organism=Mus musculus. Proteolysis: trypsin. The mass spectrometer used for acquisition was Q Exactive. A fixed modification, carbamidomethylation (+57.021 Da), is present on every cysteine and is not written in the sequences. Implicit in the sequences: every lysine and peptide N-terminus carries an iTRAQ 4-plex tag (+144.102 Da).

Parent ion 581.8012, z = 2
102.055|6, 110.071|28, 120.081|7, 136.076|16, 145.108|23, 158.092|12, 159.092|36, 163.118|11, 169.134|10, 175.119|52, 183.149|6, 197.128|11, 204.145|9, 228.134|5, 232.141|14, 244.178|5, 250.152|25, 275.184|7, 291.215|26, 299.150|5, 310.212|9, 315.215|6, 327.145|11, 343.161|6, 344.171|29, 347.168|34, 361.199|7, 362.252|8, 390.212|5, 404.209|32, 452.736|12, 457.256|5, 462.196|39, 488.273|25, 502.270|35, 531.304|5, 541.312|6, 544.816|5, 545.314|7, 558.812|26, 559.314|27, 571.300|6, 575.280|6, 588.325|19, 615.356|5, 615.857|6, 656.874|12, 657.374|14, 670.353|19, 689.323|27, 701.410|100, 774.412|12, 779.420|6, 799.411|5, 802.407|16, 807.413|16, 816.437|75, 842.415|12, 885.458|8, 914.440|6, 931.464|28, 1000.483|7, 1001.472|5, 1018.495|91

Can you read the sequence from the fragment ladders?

The precursor has m/z 581.8012 and charge 2+, which gives a neutral mass of 1161.588 Da.

We read the y series from the C-terminus, starting from water plus a proton (19.018):
y1 175.119: +156.101 = R
y2 361.199: +186.080 = W
y4 531.304: +170.105 = a gap, perhaps A + V, or G + L/I
y5 588.325: +57.021 = G
y6 701.410: +113.085 = L/I
y7 816.437: +115.027 = D
y8 931.464: +115.027 = a gap consistent with D
Last y ion to whole peptide (MH+): 231.13 = S with the terminal +144.10

b ladder, read from the N-terminal end, beginning with a proton (1.007):
b1 232.141: +231.134 = S with the terminal +144.10
b2 347.168: +115.027 = a gap consistent with D
b3 462.196: +115.028 = D
b4 575.280: +113.084 = L/I
b 689.323: +114.043 = a gap consistent with N, or G + G
b 802.407: +113.084 = L/I
How far from the last b ion to MH+ minus water? 342.18 = a gap, perhaps R + W

Across the two ladders, b 689.323 to the complement of y 531.304: 57.02 = G

Result: S<115.027>DLGGLWR, incomplete where a mass is shown. Read L as L or I.

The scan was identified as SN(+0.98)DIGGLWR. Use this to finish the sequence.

N(+0.98) accounts for the 115.027 gap (calc. 115.027).
Peptide mass: 1161.590 Da (calculated).

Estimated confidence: secure
Fragment annotation:
145.108 → whole tag
158.092 → y1-NH3
159.092 → W immonium
175.119 → y1
204.145 → a1
228.134 → int IGG
232.141 → b1
343.161 → int DIGG
344.171 → y2-NH3
347.168 → b2
361.199 → y2
457.256 → y3-NH3
462.196 → b3
531.304 → y4
571.300 → y5-NH3
575.280 → b4
588.325 → y5
689.323 → b6
701.410 → y6
774.412 → a7
799.411 → y7-NH3
802.407 → b7
816.437 → y7
914.440 → y8-NH3
931.464 → y8